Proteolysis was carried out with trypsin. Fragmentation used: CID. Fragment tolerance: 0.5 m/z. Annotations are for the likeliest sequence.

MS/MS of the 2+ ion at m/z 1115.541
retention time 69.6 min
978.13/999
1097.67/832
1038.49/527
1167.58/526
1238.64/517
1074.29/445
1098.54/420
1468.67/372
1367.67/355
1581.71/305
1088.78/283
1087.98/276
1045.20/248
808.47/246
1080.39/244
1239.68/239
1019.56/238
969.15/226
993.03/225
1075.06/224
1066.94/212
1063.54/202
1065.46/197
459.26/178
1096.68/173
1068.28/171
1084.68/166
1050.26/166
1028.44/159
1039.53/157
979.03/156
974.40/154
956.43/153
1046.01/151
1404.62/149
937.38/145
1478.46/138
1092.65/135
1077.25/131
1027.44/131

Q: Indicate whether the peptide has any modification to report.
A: No, none to report.

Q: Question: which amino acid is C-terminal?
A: The residue is lysine (K).

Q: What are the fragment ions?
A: 978.13 = y17++ | 1038.49 = y9+ | 1167.58 = y10+ | 1238.64 = y11+ | 1468.67 = y13+ | 1367.67 = y12+ | 1581.71 = y14+ | 808.47 = y7+ | 1239.68 = y11+ isotope | 1019.56 = y18-H2O++ | 969.15 = y17-H2O++ | 1063.54 = b10+ | 459.26 = y4+ | 1028.44 = y18++ | 1039.53 = y9+ isotope | 974.40 = b9-H2O+ | 1404.62 = b13-H2O+ | 937.38 = y8+

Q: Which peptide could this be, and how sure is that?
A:
- SSTPFELTEAETEYSVNVVK (very strong)

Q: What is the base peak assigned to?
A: Identity of m/z 978.13: y17++ - the last 17 residues (PFELTEAETEYSVNVVK), charge 2+.

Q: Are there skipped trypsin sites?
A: None present.

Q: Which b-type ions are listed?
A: b10.